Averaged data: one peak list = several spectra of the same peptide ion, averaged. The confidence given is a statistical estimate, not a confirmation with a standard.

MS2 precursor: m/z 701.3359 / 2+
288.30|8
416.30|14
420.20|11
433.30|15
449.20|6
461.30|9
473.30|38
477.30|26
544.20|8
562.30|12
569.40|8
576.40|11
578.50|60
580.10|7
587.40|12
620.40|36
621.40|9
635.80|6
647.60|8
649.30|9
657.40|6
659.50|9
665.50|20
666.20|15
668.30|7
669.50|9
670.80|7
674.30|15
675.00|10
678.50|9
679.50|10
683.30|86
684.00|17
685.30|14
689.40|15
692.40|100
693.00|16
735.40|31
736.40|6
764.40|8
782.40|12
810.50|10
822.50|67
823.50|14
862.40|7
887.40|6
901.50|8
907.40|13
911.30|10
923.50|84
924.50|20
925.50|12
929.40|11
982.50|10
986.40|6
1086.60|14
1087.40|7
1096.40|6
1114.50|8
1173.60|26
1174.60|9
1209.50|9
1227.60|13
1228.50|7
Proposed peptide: IDSYTSDFGGAIR
Confidence in the match: very strong
PTMs: none
Elemental formula: C61H92N16O22
Monoisotopic mass: 1400.6572 Da
Share of listed intensity explained: 61%
Cleavages seen: 10 of 12
Protein match: Uncharacterized protein C26H5.07c (SPAC26H5.07c, O13989)
Protein's organism: Schizosaccharomyces pombe
Order not shown by the fragments: I1-D2, G10-A11
Annotated peaks: 692.40 (prec-H2O 2+) | 923.50 (y9) | 822.50 (y8) | 578.50 (y11-H2O 2+) | 473.30 (y5) | 620.40 (y6) | 735.40 (y7) | 1173.60 (y11) | 924.50 (y9 isotope) | 1086.60 (y10) | 416.30 (y4) | 823.50 (y8 isotope) | 1227.60 (b12) | 587.40 (y11 2+) | 562.30 (b5-H2O) | 782.40 (b7) | 929.40 (b8) | 649.30 (b6-H2O) | 1209.50 (b12-H2O) | 1174.60 (y11 isotope) | 461.30 (b4-H2O) | 621.40 (y6 isotope) | 288.30 (y2) | 1114.50 (b11) | 764.40 (b7-H2O) | 901.50 (a8) | 1087.40 (y10 isotope) | 1228.50 (b12 isotope) | 736.40 (y7 isotope) | 986.40 (b9) | 635.80 (y12-H2O 2+) | 1096.40 (b11-H2O)

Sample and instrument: The sample under study is from Schizosaccharomyces pombe. These are CID spectra. Fragment masses are of low resolution, good to about 0.5 m/z.